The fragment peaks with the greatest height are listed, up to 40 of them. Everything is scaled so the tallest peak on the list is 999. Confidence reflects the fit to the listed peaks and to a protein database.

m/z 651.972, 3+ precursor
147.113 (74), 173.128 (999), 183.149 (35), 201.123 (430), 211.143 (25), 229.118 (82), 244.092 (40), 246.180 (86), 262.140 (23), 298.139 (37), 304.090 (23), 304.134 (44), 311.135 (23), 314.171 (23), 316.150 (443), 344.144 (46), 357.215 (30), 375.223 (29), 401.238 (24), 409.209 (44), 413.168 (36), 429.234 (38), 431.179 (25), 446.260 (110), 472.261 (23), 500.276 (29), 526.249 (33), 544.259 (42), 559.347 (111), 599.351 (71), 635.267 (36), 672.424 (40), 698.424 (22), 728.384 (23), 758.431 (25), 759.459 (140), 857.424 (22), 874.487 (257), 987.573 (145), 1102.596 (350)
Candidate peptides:
  NDEYENVFNMVVEVPR (0.90)
PTMs: none | Elemental formula: C85H128N22O29S | Calculated mass: 1952.8938 Da | Explained intensity: 4% | Cleavages seen: 4 of 15 | Protein's organism: Bos taurus | Measured neutral mass: 1952.894 Da
Matched peaks: 472.261 = y8^2+ | 500.276 = y4 | 599.351 = y5 | 698.424 = y6
Probably co-isolated: SLDLDSIIAEVK [z=2] - 147.113 = y1 | 201.123 = b2 | 246.180 = y2 | 316.150 = b3 | 375.223 = y3 | 429.234 = b4 | 446.260 = y4 | 544.259 = b5 | 559.347 = y5 | 672.424 = y6 | 759.459 = y7 | 874.487 = y8 | 987.573 = y9 | 1102.596 = y10

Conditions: Source organism: Bos taurus. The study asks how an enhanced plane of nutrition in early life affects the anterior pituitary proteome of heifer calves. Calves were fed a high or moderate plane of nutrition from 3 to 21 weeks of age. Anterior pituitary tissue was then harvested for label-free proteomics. The sample: material: anterior pituitary; time: 21 weeks of age. Protein cleavage by trypsin. Instrument and fragmentation method: Q Exactive HF, HCD.